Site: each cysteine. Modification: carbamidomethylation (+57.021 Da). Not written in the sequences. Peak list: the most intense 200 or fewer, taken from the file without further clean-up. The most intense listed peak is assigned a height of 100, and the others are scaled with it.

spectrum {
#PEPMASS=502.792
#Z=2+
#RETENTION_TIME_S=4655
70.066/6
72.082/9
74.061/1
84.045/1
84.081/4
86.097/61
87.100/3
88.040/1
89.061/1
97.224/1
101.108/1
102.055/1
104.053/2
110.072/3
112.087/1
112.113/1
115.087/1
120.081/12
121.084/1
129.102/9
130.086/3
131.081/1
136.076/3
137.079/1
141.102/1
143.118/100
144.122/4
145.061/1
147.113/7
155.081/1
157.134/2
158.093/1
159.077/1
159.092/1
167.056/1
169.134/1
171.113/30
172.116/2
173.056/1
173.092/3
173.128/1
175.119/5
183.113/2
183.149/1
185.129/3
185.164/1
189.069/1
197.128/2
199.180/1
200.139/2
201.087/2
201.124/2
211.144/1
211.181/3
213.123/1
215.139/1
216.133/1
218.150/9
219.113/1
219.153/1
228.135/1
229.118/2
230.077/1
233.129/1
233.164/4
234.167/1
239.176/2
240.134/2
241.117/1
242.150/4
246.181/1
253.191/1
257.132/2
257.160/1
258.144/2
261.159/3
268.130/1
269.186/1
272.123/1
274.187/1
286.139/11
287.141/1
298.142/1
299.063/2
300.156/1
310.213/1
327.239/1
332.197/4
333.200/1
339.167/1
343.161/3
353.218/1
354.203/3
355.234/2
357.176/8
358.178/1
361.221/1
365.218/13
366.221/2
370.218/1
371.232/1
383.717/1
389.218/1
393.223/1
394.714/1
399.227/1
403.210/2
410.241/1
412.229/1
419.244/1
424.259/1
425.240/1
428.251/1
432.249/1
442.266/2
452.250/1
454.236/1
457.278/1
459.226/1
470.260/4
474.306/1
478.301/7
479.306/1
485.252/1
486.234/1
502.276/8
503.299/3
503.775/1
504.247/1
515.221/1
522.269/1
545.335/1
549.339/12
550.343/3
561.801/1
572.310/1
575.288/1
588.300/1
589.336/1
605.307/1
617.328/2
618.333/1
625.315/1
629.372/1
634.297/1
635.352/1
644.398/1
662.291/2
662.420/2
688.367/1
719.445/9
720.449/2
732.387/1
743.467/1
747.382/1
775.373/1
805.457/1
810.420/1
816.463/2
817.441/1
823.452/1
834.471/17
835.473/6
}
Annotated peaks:
147.113 → y1
218.150 → y2
365.218 → y3
478.301 → y4
549.339 → y5
662.420 → y6
719.445 → y7
834.471 → y8
171.113 → b2
286.139 → b3
343.161 → b4
129.102 → y1-H2O
130.086 → y1-NH3
200.139 → y2-H2O
201.124 → y2-NH3
816.463 → y8-H2O
817.441 → y8-NH3
268.130 → b3-H2O
143.118 → a2
258.144 → a3
145.061 → int(DG-CO)
157.134 → int(LA-CO)
173.056 → int(DG)
185.129 → int(LA)
219.113 → int(FA)
229.118 → int(LD)
233.164 → int(LF-CO)
242.150 → int(GLA)
261.159 → int(LF)
332.197 → int(ALF)
355.234 → int(GLAL)
357.176 → int(DGLA)
84.081 → immonium K-NH3
86.097 → immonium L/I
88.040 → immonium D
101.108 → immonium K
120.081 → immonium F
87.100 → immonium L/I 13C
121.084 → immonium F 13C
144.122 → a2 13C
172.116 → b2 13C
219.153 → y2 13C
234.167 → int(LF-CO) 13C
287.141 → b3 13C
333.200 → int(ALF) 13C
358.178 → int(DGLA) 13C
366.221 → y3 13C
479.306 → y4 13C
550.343 → y5 13C
720.449 → y7 13C
835.473 → y8 13C
Leading candidate: GLDGLALFAK
P(correct): 99%
Close rivals: nothing close
Formula: C47H77N11O13; Calculated monoisotopic mass: 1003.5702 Da; Intensity explained: 75%; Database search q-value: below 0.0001; Protein match: arsenite-transporting ATPase (MXAN_4041, Q1D553); Residues: 298-307; Species: Myxococcus xanthus; Neutral mass: 1003.569 Da; Order taken from the database: G1-L2

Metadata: Sample source (organism): Myxococcus xanthus DK 1622. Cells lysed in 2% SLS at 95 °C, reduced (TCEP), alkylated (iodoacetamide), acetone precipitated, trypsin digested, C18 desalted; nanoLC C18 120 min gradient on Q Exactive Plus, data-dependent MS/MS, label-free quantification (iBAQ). Conditions of this sample: strain: DK1622 derivative. Proteolysis: trypsin.